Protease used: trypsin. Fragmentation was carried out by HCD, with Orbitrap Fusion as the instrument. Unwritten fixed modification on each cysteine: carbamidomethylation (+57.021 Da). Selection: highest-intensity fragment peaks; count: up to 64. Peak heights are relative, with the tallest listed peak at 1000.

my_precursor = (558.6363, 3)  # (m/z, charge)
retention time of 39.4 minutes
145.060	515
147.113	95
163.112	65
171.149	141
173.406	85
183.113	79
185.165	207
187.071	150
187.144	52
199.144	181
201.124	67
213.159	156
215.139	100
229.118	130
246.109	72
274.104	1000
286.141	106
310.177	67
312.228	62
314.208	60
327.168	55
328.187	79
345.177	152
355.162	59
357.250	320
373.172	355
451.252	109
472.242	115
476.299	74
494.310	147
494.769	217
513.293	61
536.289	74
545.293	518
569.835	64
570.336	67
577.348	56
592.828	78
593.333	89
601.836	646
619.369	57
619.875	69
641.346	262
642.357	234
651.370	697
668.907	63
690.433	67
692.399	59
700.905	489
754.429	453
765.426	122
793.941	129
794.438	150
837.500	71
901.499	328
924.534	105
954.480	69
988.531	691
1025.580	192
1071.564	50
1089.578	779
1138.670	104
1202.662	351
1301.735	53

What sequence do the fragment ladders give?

Precursor neutral mass is 1672.887 Da (m/z 558.6363, charge state 3+).

The y ladder begins at 19.018 (water plus a proton) and is read from the C-terminus:
y1 147.113: +128.095 = K
y3 357.250: +210.137 = a gap, perhaps L/I + P
y4 494.310: +137.060 = H
y5 641.346: +147.036 = M(+15.99)
y6 754.429: +113.083 = L/I
y7 901.499: +147.070 = F
y8 988.531: +87.032 = S
y9 1089.578: +101.047 = T
y10 1202.662: +113.084 = L/I
y11 1301.735: +99.073 = V
From the last y ion to the intact peptide (MH+): 372.16 = a gap consistent with W + W

b series, N-terminal end first, starting from the mass of a proton (1.007):
b2 145.060: +144.053 = a gap, perhaps G + S
b3 274.104: +129.044 = E
b4 373.172: +99.068 = V
b5 472.242: +99.070 = V

So far the sequence reads [144.053 Da]EVVLTSFLM[+15.9949]H[210.137 Da]K, with masses in place of the unread parts. L stands for leucine or isoleucine, which have the same mass.

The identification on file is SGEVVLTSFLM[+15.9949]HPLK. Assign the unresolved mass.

144.053 = SG (calculated 144.053)
210.137 = PL (calculated 210.137)
The whole peptide comes to 1672.886 Da, against 1672.887 measured.

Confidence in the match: confident
Labelled peaks:
b2	145.060
y1	147.113
internal-VV-CO	171.149
internal-VL-CO	185.165
internal-GE	187.071
internal-LT-CO	187.144
internal-VV	199.144
internal-EV-CO	201.124
internal-VL	213.159
internal-LT	215.139
internal-EV	229.118
a3	246.109
b3	274.104
internal-GEV	286.141
internal-EVV-H2O	310.177
internal-VVL	312.228
internal-VLT	314.208
internal-EVV	328.187
a4	345.177
b4-H2O	355.162
y3	357.250
b4	373.172
y7 2+	451.252
b5	472.242
y4-H2O	476.299
y4	494.310
y8 2+	494.769
y9-CH4SO 2+	513.293
y9-H2O 2+	536.289
y9 2+	545.293
y10-CH4SO 2+	569.835
y10-CH4SO 2+ isotope	570.336
y5-CH4SO	577.348
y10-H2O 2+	592.828
y10-H2O 2+ isotope	593.333
y10 2+	601.836
y11-CH4SO 2+	619.369
y11-CH4SO 2+ isotope	619.875
y5	641.346
y11 2+	651.370
y12-CH4SO 2+	668.907
y6-CH4SO	690.433
y12 2+	700.905
y6	754.429
y13 2+	765.426
y14 2+	793.941
y14 2+ isotope	794.438
y7-CH4SO	837.500
y7	901.499
y8-CH4SO	924.534
y8	988.531
y9-CH4SO	1025.580
y9-H2O	1071.564
y9	1089.578
y10-CH4SO	1138.670
y10	1202.662
y11	1301.735